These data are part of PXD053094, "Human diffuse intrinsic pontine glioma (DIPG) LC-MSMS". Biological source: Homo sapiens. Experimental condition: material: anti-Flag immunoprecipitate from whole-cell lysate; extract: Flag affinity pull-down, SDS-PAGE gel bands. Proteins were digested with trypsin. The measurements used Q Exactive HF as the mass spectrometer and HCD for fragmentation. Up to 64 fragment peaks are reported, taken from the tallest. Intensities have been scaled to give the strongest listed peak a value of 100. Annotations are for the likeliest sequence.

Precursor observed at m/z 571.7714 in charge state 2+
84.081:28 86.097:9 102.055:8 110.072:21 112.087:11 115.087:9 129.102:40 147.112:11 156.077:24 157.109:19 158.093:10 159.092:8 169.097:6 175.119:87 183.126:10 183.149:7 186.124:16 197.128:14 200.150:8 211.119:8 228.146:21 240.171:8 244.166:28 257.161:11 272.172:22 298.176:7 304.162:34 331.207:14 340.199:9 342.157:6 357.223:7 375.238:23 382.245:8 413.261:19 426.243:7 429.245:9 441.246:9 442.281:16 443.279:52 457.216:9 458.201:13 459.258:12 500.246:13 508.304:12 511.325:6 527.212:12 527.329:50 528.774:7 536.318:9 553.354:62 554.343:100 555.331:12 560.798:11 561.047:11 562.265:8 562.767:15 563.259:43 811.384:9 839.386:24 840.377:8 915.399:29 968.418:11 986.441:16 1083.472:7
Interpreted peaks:
102.06	immonium E
112.09	immonium R-17
157.11	y1-18
158.09	y1-17
175.12	y1
200.15	a2
211.12	b2-17
228.15	b2
304.16	y2
458.20	y8(2+)
562.77	prec-18(2+)
563.26	prec-17(2+)
811.38	a8
839.39	b8
915.40	y8
968.42	b9
986.44	y9
Best candidate: RAPPGGC(pam)EER (confidence 35%)
Measured neutral mass: 1141.528 Da